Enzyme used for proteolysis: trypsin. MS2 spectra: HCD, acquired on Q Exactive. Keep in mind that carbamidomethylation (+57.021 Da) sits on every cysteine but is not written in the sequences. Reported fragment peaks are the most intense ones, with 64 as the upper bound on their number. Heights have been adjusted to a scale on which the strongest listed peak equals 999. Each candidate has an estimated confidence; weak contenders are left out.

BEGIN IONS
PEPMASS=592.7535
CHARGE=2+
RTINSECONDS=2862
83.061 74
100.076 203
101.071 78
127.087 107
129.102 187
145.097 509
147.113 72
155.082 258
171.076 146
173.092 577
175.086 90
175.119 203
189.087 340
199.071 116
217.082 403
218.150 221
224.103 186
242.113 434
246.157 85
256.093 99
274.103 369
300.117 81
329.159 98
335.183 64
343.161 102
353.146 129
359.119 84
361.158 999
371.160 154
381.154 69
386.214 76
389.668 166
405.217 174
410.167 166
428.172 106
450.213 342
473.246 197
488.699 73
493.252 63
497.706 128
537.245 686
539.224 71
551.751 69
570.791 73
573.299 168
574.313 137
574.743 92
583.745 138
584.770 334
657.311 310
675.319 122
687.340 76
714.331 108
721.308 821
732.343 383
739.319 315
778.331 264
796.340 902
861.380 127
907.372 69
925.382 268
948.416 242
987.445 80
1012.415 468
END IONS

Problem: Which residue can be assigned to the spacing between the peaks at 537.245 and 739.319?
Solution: The gap is 202.074, which matches tryptophan (W) with oxidation, residue mass 202.074.

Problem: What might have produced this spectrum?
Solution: ATSEGW[Oxidation]SGM[Oxidation]AR
Conf.: 0.90
Close rivals: none found

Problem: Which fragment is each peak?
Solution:
a2	145.097
b2-18	155.082
internal TS-18	171.076
b2	173.092
y1	175.119
internal TS	189.087
internal SE-18	199.071
internal SE	217.082
b3-18	242.113
y2	246.157
internal SEG-18	256.093
internal SEG	274.103
y6-18(2+)	361.158
b4-18	371.160
y4-64	386.214
y7-18(2+)	389.668
y4	450.213
y5-64	473.246
y9-18(2+)	497.706
y5	537.245
p-18(2+)	583.745
y6-64	675.319
y6-18	721.308
y7-64	732.343
y6	739.319
y7-18	778.331
y7	796.340
y8-64	861.380
y8-18	907.372
y8	925.382
y9-64	948.416
y9	1012.415

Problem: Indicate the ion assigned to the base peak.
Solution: The signal at m/z 361.158 corresponds to y6-18(2+), namely the last 6 residues (WSGMAR), charge 2+ after loss of water.

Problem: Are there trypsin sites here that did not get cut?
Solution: No missed cleavages.